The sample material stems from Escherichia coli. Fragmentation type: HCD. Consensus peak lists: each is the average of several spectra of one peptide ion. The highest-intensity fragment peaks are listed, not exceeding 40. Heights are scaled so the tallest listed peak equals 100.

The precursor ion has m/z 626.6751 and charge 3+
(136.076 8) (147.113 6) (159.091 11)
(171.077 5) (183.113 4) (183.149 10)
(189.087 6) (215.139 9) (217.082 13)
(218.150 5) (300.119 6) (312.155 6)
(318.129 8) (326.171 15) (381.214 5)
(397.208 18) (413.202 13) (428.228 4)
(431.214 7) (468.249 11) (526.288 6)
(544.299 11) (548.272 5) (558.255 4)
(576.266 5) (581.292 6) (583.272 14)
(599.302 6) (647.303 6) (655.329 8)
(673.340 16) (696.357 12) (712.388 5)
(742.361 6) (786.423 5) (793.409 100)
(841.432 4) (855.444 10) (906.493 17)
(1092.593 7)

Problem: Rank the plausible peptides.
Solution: TDTLLEISVLPLDSYAK
Confidence in the match: very high, 99%
Other contenders: none found

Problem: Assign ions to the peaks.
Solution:
136.076 Y immonium
147.113 y1
189.087 a2
215.139 internal TL
217.082 b2
218.150 y2
300.119 b3-H2O
318.129 b3
326.171 internal PLD
381.214 y3
397.208 y7 2+
413.202 b4-H2O
431.214 b4
468.249 y4
526.288 b5-H2O
544.299 b5
576.266 internal PLDSY
583.272 y5
647.303 internal PLDSYA
655.329 b6-H2O
673.340 b6
696.357 y6
786.423 b7
793.409 y7
855.444 b8-H2O
906.493 y8
1092.593 y10